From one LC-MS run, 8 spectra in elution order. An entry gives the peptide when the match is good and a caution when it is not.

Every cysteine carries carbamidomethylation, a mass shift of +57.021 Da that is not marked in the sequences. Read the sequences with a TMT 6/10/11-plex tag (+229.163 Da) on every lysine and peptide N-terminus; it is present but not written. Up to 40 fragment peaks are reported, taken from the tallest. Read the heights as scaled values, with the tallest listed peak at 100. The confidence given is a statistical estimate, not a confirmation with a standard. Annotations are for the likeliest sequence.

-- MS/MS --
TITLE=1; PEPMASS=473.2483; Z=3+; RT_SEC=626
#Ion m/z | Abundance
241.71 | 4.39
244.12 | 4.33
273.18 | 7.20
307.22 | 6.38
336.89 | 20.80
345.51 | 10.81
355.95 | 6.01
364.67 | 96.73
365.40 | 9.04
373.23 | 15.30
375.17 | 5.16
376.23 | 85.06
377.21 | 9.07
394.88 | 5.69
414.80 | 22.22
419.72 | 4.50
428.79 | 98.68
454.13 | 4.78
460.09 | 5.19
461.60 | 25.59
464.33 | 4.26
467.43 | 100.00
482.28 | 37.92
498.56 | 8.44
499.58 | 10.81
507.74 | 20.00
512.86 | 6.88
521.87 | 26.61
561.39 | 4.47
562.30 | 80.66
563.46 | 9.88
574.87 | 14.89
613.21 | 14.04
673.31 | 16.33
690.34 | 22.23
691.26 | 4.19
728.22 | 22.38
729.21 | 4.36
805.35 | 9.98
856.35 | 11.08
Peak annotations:
- 376.23: y1 +K
- 562.30: y2 +W
- 690.34: y3 +Q
- 805.35: y4 +D
- 482.28: b2 +DH
- 241.71: b2(2+)
- 613.21: b3 +M
- 307.22: b3(2+)
- 728.22: b4 +D
- 364.67: b4(2+)
- 856.35: b5 +Q
- 428.79: b5(2+)
- 521.87: b6(2+) +W
- 673.31: y3-17
- 419.72: b5-18(2+)
- 512.86: b6-18(2+)
- 454.13: a2
- 467.43: p-18(3+)
- 377.21: y1 iso1
- 563.46: y2 iso1
- 691.26: y3 iso1
- 729.21: b4 iso1
Proposed peptides:
1. DHMDQWK - 0.99

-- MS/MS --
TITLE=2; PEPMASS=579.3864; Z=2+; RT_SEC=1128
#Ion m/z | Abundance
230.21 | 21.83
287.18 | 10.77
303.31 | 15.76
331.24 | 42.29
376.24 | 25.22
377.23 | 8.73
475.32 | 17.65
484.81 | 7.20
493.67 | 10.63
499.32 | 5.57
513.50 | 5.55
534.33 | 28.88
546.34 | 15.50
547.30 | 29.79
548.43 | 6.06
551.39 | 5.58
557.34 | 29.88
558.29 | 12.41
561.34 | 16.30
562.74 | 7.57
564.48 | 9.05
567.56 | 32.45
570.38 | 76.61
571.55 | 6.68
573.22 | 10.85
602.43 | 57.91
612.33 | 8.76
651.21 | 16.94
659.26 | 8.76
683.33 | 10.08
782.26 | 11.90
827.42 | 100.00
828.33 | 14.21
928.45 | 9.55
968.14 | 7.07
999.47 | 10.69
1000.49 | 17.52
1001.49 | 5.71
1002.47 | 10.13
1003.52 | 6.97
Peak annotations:
- 376.24: y1 +K
- 475.32: y2 +V
- 546.34: y3 +A
- 659.26: y4 +L
- 827.42: y6 +PA
- 331.24: b1 +T
- 499.32: b3 +PA
- 612.33: b4 +L
- 683.33: b5 +A
- 782.26: b6 +V
- 303.31: a1
- 570.38: p-18(2+)
- 377.23: y1 iso1
- 828.33: y6 iso1
Proposed peptides:
1. TPALAVK - 0.99

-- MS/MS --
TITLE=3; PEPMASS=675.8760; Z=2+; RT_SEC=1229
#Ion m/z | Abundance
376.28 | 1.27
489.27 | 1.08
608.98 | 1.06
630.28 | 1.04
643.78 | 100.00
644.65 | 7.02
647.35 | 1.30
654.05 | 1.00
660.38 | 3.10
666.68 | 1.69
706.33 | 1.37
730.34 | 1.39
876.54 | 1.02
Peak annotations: nothing assigned
Proposed peptides:
1. M(ox)TGMALQVVR - 0.40
2. MTGM(ox)ALQVVR - 0.15

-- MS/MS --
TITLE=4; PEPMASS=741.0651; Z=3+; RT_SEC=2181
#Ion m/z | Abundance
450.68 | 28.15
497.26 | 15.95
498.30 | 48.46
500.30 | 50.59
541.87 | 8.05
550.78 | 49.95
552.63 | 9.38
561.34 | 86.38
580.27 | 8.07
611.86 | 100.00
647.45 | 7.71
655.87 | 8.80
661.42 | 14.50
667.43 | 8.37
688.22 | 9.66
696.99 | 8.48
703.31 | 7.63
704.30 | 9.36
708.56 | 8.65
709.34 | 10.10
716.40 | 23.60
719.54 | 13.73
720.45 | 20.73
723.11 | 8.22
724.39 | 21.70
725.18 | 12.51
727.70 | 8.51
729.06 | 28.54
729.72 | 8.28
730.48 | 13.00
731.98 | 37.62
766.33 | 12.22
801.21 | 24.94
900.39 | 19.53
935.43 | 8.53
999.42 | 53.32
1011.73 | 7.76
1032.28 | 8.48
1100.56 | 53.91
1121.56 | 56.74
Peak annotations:
- 580.27: y3 +GM(ox)K
- 1121.56: y8
- 561.34: y8(2+)
- 611.86: y9(2+) +T
- 661.42: y10(2+) +V
- 688.22: b4
- 801.21: b5 +I
- 900.39: b6 +V
- 999.42: b7 +V
- 500.30: b7(2+)
- 1100.56: b8 +T
- 550.78: b8(2+)
- 720.45: b11(2+) +PNQ
- 541.87: b8-18(2+)
- 647.45: b10-18(2+)
Proposed peptides:
1. LSEEIVVTPNQDSGM(ox)K - 0.90

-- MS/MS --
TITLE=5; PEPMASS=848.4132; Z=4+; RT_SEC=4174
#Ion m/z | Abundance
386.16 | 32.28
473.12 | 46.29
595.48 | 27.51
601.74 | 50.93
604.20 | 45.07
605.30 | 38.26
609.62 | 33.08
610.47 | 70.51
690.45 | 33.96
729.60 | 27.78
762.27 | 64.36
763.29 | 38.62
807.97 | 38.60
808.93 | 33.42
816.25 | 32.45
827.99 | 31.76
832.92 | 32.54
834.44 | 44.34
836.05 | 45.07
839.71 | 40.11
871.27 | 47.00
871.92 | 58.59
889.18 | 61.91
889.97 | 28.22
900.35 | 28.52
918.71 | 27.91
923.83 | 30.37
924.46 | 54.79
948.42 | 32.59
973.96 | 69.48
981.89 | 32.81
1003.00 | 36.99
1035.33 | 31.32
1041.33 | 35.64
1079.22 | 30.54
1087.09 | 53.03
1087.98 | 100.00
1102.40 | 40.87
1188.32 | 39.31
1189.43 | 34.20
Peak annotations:
- 386.16: y3 +NPR
- 473.12: y4 +S
- 604.20: y5 +M
- 762.27: y7 +SA
- 1188.32: y11
- 889.18: y16(2+)
- 924.46: y17(2+) +A
- 1087.09: y20(2+) +PDL
- 1102.40: b18(2+)
- 834.44: b14-18(2+)
- 763.29: y7 iso1
- 1189.43: y11 iso1
Proposed peptides:
1. SMLQSLSQNPDLAAQM(ox)QNPDTLSAMSNPR - 0.90

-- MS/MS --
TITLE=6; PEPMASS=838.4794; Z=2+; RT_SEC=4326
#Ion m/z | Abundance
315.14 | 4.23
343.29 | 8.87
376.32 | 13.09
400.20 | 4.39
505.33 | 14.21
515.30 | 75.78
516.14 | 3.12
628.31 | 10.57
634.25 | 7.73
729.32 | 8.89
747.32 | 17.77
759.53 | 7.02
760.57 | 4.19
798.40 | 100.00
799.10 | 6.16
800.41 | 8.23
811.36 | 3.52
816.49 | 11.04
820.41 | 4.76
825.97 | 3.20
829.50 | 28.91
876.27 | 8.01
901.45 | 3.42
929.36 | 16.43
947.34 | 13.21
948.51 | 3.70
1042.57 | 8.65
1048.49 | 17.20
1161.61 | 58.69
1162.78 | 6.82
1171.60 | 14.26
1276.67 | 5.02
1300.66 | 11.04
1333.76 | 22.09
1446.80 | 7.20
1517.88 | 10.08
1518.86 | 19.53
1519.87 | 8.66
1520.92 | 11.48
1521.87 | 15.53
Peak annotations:
- 376.32: y1 +K
- 505.33: y2 +E
- 634.25: y3 +E
- 747.32: y4 +L
- 876.27: y5 +E
- 947.34: y6 +A
- 1048.49: y7 +T
- 1161.61: y8 +I
- 1276.67: y9 +D
- 1333.76: y10 +G
- 343.29: b1 +L
- 400.20: b2 +G
- 515.30: b3 +D
- 628.31: b4 +I
- 729.32: b5 +T
- 800.41: b6 +A
- 929.36: b7 +E
- 1042.57: b8 +L
- 1171.60: b9 +E
- 1300.66: b10 +E
- 315.14: a1
- 901.45: a7
- 829.50: p-18(2+)
- 516.14: b3 iso1
- 948.51: y6 iso1
- 1162.78: y8 iso1
Proposed peptides:
1. LGDITAELEEK - 0.99

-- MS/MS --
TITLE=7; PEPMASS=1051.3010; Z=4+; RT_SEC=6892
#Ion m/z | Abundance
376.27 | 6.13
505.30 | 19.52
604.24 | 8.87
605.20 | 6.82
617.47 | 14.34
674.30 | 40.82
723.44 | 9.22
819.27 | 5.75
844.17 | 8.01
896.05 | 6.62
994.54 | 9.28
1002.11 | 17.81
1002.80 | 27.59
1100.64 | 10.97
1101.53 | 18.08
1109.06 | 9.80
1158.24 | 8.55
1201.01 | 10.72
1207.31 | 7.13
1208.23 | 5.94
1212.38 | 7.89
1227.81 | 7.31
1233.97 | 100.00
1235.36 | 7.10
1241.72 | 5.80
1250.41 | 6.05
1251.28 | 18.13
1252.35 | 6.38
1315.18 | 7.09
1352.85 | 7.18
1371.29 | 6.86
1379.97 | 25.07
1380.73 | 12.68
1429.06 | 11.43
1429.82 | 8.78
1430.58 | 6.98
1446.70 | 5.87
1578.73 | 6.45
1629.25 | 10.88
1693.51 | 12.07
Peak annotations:
- 376.27: y1 +K
- 505.30: y2 +E
- 604.24: y3 +V
- 819.27: y5 +SQ
- 844.17: y12(2+)
- 994.54: y15(2+) +STL
- 1100.64: y17(2+) +VL
- 1207.31: y19(2+) +NV
- 1315.18: y21(2+) +QS
- 1429.06: y23(2+) +VE
- 617.47: b9(2+)
- 674.30: b10(2+) +L
- 723.44: b11(2+) +V
- 1002.11: b16(2+)
- 1241.72: y20-18(2+)
Proposed peptides:
1. LQSQM(ox)SGQQLVEQSNVVLSTLWESHVTQSQVEK - 0.90

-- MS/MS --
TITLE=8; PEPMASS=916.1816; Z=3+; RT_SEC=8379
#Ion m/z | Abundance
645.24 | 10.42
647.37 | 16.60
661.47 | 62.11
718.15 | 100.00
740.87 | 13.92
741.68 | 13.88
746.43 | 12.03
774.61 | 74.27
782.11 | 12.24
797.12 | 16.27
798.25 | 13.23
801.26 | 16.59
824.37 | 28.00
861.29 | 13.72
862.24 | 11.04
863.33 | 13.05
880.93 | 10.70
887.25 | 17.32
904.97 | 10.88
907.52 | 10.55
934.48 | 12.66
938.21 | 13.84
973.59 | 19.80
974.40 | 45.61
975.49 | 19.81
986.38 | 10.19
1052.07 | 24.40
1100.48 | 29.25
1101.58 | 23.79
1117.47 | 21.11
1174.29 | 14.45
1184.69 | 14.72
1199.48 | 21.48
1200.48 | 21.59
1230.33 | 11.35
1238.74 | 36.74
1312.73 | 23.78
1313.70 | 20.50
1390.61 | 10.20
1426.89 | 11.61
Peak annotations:
- 645.24: y5
- 801.26: y7 +GV
- 986.38: y9 +NA
- 1100.48: y10 +N
- 1199.48: y11 +V
- 1312.73: y12 +L
- 782.11: y14(2+) +HL
- 887.25: y16(2+) +PL
- 861.29: b6
- 974.40: b7 +L
- 1184.69: b9 +PL
- 661.47: b10(2+) +H
- 718.15: b11(2+) +L
- 774.61: b12(2+) +L
- 824.37: b13(2+) +V
- 880.93: b14(2+) +N
- 938.21: b15(2+) +N
- 973.59: b16(2+) +A
- 1117.47: b19(2+) +GVM
- 975.49: b7 iso1
- 1101.58: y10 iso1
- 1313.70: y12 iso1
Proposed peptides:
1. DFQALGLPLHLLVNNAGVMLEPR - 0.99

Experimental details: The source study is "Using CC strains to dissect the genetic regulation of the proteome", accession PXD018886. Sample from Mus musculus. Sample details: material: liver; strain: Collaborative Cross inbred strains (mixed); mixed: 10 Collaborative Cross mice of both sexes plus pooled reference channel. Protein cleavage by trypsin. Instrument: Orbitrap Fusion Lumos, CID. MS2 resolution: low (0.5 m/z tolerance).